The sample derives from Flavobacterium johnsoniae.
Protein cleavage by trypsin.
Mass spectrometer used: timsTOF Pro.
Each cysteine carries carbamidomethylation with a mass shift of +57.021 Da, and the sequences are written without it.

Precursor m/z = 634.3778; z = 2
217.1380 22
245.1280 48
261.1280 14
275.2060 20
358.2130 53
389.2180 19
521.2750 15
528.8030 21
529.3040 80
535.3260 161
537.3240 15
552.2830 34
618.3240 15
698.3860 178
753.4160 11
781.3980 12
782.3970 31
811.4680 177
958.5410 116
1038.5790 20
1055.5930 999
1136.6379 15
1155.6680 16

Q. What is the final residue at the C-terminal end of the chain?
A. The residue is lysine (K).

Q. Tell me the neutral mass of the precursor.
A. Using (m/z − 1.00728) × 2, the mass is 1266.741 Da.

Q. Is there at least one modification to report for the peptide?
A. Negative.

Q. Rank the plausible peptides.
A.
- IVPFIYPYKK: 99%

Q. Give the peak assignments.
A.
mz,ion
1055.59,y8
698.39,y5
811.47,y6
535.33,y4
958.54,y7
358.21,int(PFI)
245.13,int(PF)
552.28,int(YPYK)
275.21,y2
1038.58,y8-NH3
389.22,int(PYK)
521.28,int(PFIY)
618.32,int(PFIYP)

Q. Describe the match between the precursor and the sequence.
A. theoretical_mz=634.3761; error=+2.7 ppm.